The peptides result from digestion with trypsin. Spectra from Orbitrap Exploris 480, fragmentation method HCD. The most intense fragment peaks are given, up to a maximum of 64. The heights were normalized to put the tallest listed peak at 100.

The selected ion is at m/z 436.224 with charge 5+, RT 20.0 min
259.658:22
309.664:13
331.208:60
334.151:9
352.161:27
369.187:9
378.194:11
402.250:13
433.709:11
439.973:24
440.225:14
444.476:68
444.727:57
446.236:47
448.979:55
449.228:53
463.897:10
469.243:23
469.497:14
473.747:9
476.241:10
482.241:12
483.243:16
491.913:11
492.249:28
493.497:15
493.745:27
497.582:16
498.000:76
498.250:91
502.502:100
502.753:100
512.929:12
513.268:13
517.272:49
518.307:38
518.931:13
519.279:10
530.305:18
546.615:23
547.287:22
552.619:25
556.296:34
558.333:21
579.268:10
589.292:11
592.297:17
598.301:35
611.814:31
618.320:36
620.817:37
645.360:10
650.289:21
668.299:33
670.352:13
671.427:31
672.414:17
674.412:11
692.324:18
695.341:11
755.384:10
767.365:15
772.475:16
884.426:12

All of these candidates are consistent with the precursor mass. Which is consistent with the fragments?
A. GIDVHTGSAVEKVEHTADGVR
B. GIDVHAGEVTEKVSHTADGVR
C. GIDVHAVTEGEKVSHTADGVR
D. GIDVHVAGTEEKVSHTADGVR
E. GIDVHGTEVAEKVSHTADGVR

Pick A, GIDVHTGSAVEKVEHTADGVR. The matched b and y ions number 17 for A, 9 for B, 9 for C, 9 for D and 9 for E.

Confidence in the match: confident
Assigned peaks: 309.664 is y6++, 331.208 is y3+, 352.161 is int(DVH), 369.187 is y7-H2O++, 378.194 is y7++, 433.709 is y8-H2O++, 446.236 is y4+, 469.243 is b10++, 483.243 is y9-H2O++, 492.249 is y9++, 517.272 is y5+, 518.931 is y15+++, 547.287 is y10-H2O++, 552.619 is y16+++, 556.296 is y10++, 589.292 is b12-NH3++, 598.301 is y17+++, 611.814 is y11-H2O++, 618.320 is y6+, 620.817 is y11++, 670.352 is y12++, 755.384 is y7+, 767.365 is b8+, 884.426 is y8+